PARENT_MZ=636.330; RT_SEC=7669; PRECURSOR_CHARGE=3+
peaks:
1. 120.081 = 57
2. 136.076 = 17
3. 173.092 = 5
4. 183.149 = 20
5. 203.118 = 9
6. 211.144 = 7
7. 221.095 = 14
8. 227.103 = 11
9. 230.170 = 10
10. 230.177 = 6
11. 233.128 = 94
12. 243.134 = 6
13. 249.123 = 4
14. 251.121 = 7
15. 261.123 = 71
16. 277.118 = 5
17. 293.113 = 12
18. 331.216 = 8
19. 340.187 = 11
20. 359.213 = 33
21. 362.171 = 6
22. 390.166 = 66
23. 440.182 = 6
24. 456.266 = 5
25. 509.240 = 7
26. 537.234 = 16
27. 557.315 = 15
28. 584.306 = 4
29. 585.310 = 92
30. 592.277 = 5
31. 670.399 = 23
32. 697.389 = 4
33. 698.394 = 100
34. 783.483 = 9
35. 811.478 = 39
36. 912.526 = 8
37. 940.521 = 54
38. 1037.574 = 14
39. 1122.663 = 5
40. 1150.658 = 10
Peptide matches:
  [TMT6plex]-EPELLEPIPYEFMA (very high, 99%)
Mods: a TMT 6/10/11-plex tag on the N-terminus | Formula: C87[13C]4H136N15[15N]O26S | Intensity explained: 94% | Organism: Homo sapiens | Observed mass: 1905.968 Da
Assignments: b4 698.394, PY-CO internal 233.128, b3 585.310, PY internal 261.123, PYE internal 390.166, imm. F 120.081, b6 940.521, b5 811.478, b1 359.213, a4 670.399, PI-CO internal 183.149, imm. Y 136.076, PYEF internal 537.234, a3 557.315, y2 221.095, b7 1037.574, YE internal 293.113, PEL internal 340.187, PE internal 227.103, b8 1150.658, whole tag 230.170, a5 783.483, a1 331.216, a6 912.526, PI internal 211.144, EL internal 243.134, YEF internal 440.182, EF internal 277.118, b2 456.266, a8 1122.663, EF-CO internal 249.123

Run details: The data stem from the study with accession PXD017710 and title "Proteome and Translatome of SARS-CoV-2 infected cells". The analysed material came from Homo sapiens. Conditions of this sample: run type: fraction series; material: cells; fraction: 2. Enzyme used for proteolysis: trypsin. Data were collected with HCD fragmentation on Q Exactive HF.